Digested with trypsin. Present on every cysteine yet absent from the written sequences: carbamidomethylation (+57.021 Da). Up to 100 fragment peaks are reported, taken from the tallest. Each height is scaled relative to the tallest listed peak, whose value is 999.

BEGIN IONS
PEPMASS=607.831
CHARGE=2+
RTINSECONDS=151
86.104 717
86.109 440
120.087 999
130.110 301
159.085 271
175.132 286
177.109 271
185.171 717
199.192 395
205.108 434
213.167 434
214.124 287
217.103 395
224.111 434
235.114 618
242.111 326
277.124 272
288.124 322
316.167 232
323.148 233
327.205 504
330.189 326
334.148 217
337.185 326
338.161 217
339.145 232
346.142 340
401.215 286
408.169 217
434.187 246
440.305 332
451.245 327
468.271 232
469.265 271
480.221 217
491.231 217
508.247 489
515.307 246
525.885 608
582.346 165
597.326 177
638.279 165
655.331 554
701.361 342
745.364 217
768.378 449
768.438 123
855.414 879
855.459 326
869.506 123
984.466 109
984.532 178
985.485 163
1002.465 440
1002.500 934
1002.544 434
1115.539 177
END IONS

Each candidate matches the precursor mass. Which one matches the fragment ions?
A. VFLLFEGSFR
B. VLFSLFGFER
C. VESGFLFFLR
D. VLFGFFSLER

B, peptide VLFSLFGFER.

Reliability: very strong
Ions assigned: {"y8": 1002.500, "y7": 855.414, "a2": 185.171, "y5": 655.331, "y4": 508.247, "y6": 768.378, "b2": 213.167, "y3": 451.245, "y3-NH3": 434.187, "y4-NH3": 491.231, "y5-NH3": 638.279, "y8-NH3": 985.485, "y8-H2O": 984.466}